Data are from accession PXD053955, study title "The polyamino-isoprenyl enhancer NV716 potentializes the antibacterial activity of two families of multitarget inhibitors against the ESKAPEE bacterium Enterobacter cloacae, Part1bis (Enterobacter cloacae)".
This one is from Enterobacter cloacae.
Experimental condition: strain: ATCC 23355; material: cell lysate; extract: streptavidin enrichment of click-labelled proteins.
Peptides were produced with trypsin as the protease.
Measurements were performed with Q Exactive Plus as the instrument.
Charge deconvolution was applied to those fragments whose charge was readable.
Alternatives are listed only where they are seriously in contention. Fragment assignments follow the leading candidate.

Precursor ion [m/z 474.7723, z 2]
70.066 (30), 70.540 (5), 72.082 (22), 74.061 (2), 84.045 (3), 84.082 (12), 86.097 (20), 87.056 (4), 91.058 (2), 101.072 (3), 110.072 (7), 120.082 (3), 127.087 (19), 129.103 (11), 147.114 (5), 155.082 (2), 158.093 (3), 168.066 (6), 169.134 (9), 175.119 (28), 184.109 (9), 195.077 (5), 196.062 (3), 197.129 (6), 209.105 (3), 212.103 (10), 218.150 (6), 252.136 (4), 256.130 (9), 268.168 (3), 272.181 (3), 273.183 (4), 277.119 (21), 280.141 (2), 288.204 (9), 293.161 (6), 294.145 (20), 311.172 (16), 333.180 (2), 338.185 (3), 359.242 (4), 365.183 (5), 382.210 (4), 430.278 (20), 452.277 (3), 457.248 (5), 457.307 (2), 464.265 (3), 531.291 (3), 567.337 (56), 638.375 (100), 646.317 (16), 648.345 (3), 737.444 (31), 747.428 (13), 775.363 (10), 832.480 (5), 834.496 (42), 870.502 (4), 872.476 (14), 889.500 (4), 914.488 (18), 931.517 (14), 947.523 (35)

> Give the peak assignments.
- y1, 175.119
- y2, 288.204
- y3, 359.242
- y4, 430.278
- y5, 567.337
- y6, 638.375
- y7, 737.444
- y8, 834.496
- b2, 212.103
- b3, 311.172
- b4, 382.210
- y1-NH3, 158.093
- b2-NH3, 195.077
- b3-H2O, 293.161
- b3-NH3, 294.145
- b4-NH3, 365.183
- a1, 87.056
- a2, 184.109
- internal PV-CO, 169.134
- internal PV, 197.129
- internal AH, 209.105
- internal PVA, 268.168
- internal AHA, 280.141
- imm P, 70.066
- imm V, 72.082
- imm L/I, 86.097
- imm H, 110.072

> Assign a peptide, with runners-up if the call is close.
NPVAHAAIR, 99%

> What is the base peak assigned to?
m/z 638.375 is assigned as y6, that is, the last 6 residues (AHAAIR), charge 1+.

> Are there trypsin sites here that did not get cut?
Count: 0.

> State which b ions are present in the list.
b2, b3 and b4.

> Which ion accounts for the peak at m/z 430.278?
At m/z 430.278 the ion is y4, which denotes the last 4 residues (AAIR), charge 1+.